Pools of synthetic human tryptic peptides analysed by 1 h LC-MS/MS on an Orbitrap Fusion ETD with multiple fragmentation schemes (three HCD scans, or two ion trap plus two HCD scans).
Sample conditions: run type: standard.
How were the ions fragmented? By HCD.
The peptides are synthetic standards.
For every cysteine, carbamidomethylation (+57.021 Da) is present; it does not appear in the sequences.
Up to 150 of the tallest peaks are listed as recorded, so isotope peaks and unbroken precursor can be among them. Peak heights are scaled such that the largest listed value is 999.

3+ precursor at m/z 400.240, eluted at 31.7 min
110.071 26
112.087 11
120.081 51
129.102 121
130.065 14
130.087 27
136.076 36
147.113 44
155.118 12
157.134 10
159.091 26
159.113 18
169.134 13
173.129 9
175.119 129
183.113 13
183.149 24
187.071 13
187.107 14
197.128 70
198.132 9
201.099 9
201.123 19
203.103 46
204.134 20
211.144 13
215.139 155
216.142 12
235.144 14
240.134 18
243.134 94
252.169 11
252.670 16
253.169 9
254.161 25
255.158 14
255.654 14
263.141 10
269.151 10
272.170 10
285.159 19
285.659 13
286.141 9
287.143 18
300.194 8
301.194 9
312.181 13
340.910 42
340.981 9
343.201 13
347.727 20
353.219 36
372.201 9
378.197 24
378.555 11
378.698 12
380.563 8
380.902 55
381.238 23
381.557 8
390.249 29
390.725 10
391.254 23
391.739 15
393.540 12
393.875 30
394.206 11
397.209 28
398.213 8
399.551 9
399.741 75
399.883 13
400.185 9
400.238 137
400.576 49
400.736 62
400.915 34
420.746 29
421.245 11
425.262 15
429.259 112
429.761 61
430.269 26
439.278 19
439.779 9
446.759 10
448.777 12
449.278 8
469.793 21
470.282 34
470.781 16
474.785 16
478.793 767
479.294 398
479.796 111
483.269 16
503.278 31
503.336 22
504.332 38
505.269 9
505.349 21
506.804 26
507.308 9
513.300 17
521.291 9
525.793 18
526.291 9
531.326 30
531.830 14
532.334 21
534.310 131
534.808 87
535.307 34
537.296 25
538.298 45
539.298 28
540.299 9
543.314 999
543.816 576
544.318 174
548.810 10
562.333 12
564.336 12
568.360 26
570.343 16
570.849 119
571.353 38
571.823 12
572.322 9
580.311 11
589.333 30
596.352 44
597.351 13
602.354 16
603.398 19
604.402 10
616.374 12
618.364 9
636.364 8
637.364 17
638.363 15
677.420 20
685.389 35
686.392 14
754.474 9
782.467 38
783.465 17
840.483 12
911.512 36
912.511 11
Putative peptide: IEVYLRLHR
Confidence: secure
Also possible: none found
Elemental formula: C55H91N17O13
Calculated monoisotopic mass: 1197.6982 Da
Bonds covered: 7 of 8
Stretches of unproven order: L5-R6
Ion assignments: H immonium at 110.071 | R-NH3 immonium at 112.087 | Y immonium at 136.076 | y1 at 175.119 | a2 at 215.139 | a2 13C at 216.142 | VY-CO internal at 235.144 | b2 at 243.134 | VY internal at 263.141 | y2 at 312.181 | y5 2+ at 347.727 | p 3+ at 400.238 | p 3+ 13C at 400.576 | y6-NH3 2+ at 420.746 | y6-NH3 2+ 13C at 421.245 | y3 at 425.262 | y6 2+ at 429.259 | y6 2+ 13C at 429.761 | y7-NH3 2+ at 470.282 | y7-NH3 2+ 13C at 470.781 | y7 2+ at 478.793 | y7 2+ 13C at 479.294 | y7 2+ 13C2 at 479.796 | b4 at 505.269 | y8-H2O 2+ at 534.310 | y8-H2O 2+ 13C at 534.808 | y8-H2O 2+ 13C2 at 535.307 | y8 2+ at 543.314 | y8 2+ 13C at 543.816 | y8 2+ 13C2 at 544.318 | y4-NH3 at 564.336 | y5-NH3 at 677.420 | y6-NH3 at 840.483